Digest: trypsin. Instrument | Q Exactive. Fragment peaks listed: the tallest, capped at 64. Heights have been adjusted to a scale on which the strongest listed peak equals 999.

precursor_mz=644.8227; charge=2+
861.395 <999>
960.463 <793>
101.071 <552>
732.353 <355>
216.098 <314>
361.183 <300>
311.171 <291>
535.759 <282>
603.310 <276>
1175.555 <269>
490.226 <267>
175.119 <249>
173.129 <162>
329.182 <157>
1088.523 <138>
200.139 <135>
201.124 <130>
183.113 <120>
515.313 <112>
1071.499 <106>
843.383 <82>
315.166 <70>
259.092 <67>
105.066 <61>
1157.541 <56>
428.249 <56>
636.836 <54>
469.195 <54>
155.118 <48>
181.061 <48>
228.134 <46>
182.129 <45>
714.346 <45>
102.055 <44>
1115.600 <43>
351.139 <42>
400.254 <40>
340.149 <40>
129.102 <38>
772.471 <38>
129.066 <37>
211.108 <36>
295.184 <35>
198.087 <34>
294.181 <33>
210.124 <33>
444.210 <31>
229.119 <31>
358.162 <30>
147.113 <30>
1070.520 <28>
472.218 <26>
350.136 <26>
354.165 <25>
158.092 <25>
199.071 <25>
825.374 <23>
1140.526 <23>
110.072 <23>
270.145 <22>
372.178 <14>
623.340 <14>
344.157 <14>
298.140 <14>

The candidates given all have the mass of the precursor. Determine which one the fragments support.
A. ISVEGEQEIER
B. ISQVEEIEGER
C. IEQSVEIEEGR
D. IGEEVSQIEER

B - ISQVEEIEGER. For the b and y ions, the match counts are 4 for A, 12 for B, 6 for C and 2 for D.

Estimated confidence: 0.99
Ion assignments: 101.071 (imm Q), 102.055 (imm E), 158.092 (y1-17), 173.129 (a2), 175.119 (y1), 183.113 (b2-18), 198.087 (int SQ-18), 200.139 (int QV-28), 201.124 (b2), 211.108 (int VE-18), 216.098 (int SQ), 228.134 (int QV), 229.119 (int VE), 259.092 (int EE), 311.171 (b3-18), 315.166 (int SQV), 329.182 (b3), 340.149 (int VEE-18), 344.157 (y3-17), 354.165 (int EEI-18), 358.162 (int VEE), 361.183 (y3), 372.178 (int EEI), 400.254 (a4), 428.249 (b4), 444.210 (int SQVE), 472.218 (y4-18), 490.226 (y4), 535.759 (y9-18^2), 603.310 (y5), 714.346 (y6-18), 732.353 (y6), 843.383 (y7-18), 861.395 (y7), 960.463 (y8), 1070.520 (y9-18), 1071.499 (y9-17), 1088.523 (y9), 1157.541 (y10-18), 1175.555 (y10)